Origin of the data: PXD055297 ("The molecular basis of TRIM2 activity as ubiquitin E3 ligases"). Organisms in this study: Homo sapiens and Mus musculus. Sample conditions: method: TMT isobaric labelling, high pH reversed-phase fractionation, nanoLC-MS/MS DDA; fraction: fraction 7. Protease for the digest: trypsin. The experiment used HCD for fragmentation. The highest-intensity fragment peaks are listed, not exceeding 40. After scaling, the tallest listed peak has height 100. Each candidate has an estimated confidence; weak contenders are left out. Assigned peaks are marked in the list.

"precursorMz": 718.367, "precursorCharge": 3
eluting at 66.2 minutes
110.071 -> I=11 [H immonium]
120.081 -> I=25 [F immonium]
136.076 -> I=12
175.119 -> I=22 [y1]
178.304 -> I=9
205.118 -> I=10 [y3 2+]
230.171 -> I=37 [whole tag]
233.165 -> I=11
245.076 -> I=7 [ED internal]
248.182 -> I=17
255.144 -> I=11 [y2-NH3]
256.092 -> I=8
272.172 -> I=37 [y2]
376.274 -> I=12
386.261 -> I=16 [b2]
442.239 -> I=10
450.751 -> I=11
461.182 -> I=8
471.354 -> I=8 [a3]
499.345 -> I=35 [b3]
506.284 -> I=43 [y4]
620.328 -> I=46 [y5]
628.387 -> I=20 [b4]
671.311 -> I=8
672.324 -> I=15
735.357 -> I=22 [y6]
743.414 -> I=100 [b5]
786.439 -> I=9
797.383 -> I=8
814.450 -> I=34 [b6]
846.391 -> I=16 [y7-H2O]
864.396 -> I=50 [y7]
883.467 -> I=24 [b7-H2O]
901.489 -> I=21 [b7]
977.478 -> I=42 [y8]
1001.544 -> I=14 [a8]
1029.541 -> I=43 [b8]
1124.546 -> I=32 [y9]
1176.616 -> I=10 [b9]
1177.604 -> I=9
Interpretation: [+229.1629]-VGIEDASQFIEDNPHPR, 99%
Theoretical neutral mass: 2152.0752 Da
Share of listed intensity explained: 83%
Protein: WD repeat-containing protein 35 (Wdr35, Q8BND3)
Precursor neutral mass: 2152.079 Da